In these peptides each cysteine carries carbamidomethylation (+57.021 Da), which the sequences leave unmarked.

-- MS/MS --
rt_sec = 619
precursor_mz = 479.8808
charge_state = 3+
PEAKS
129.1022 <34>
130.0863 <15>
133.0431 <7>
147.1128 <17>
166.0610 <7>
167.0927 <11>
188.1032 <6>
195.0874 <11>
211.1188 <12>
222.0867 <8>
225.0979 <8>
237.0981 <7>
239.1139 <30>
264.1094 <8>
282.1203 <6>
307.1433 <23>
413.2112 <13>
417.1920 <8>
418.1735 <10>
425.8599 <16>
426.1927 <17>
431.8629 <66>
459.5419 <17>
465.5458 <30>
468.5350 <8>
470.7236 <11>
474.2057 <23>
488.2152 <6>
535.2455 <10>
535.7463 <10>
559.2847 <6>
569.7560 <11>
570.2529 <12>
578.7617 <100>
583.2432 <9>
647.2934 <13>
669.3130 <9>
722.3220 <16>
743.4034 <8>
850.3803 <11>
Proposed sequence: [+43.0058]-THSEDRPHQCK (prob. 90%)
Chemical formula: C56H88N22O21S
Calculated monoisotopic mass: 1436.6215 Da
Matched intensity: 63%
Cleavages seen: 8 of 10
Protein: Transcriptional repressor CTCFL-like (LOC113503682, A0A7E5WLA4)
Location: 204-214
Species: Trichoplusia ni
Measured neutral mass: 1436.621 Da
Fragment annotation: y1-H2O+ = 129.1022; y1-NH3+ = 130.0863; imm(C(cam)) = 133.0431; y1+ = 147.1128; HS internal = 225.0979; b2-H2O+ = 264.1094; b2+ = 282.1203; y2+ = 307.1433; y6++ = 413.2112; y3-H2O+ = 417.1920; y3-NH3+ = 418.1735; y10+++ = 431.8629; y7++ = 470.7236; parent-NH3+++ = 474.2057; y8++ = 535.2455; y8++ isotope = 535.7463; y9-H2O++ = 569.7560; y9-NH3++ = 570.2529; y9++ = 578.7617; y10++ = 647.2934; y5+ = 669.3130

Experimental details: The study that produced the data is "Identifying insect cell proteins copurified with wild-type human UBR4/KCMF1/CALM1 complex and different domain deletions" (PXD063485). The origin of the sample is Trichoplusia ni. Conditions of this sample: strain: High Five cells; material: purified recombinant human UBR4/KCMF1/CALM1 complex with copurified insect proteins; extract: HisTrap affinity and size-exclusion purification. enzyme=trypsin. Tandem mass spectra were obtained on Orbitrap Exploris 480 by means of HCD fragmentation.